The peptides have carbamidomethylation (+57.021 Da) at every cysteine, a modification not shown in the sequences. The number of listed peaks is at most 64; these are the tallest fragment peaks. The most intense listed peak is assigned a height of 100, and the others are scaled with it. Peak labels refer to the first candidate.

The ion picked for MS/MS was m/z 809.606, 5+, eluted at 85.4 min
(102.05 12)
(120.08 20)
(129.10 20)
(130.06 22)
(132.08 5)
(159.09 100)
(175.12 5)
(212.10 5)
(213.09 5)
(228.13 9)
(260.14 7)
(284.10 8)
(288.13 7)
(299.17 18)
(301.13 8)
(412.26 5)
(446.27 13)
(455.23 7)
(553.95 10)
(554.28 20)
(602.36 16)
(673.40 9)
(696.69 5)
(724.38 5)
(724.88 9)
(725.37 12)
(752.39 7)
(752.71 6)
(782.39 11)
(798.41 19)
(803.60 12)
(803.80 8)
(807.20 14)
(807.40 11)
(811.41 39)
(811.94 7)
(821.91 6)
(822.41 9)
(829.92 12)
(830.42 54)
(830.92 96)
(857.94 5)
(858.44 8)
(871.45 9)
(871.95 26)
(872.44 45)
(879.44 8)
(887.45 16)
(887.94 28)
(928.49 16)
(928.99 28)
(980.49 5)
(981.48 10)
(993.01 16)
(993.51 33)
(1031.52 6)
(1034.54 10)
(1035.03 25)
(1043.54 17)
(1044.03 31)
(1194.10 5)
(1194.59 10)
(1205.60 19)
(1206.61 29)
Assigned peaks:
- immonium W, 159.09
- b(16)^2+i, 872.44
- b(18)^2+i, 993.51
- b(19)^2+i, 1044.03
- b(17)^2+i, 928.99
- b(16)^2, 871.95
- immonium F, 120.08
- b(15)^2, 798.41
- y(11), 1205.60
- b(3), 299.17
- b(19)^2, 1043.54
- y(6), 602.36
- b(17)^2, 928.49
- b(18)^2, 993.01
- y(4), 446.27
- immonium E, 102.05
- y(15)^2, 829.92
- b(2), 228.13
- y(7), 673.40
- b(4), 412.26
- y(1), 175.12
- y(13)^2, 724.38
Top candidate: LNALKPDN(+0.98)RIESEGGFIETWNPNNKPFQCAGVALSR 80%

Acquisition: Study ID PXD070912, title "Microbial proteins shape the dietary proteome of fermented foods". Recorded for this sample: material: tempeh; extract: SDS lysate, S-Trap tryptic peptides. Digested with trypsin. Fragment spectra were generated by HCD and measured on Orbitrap Exploris 480.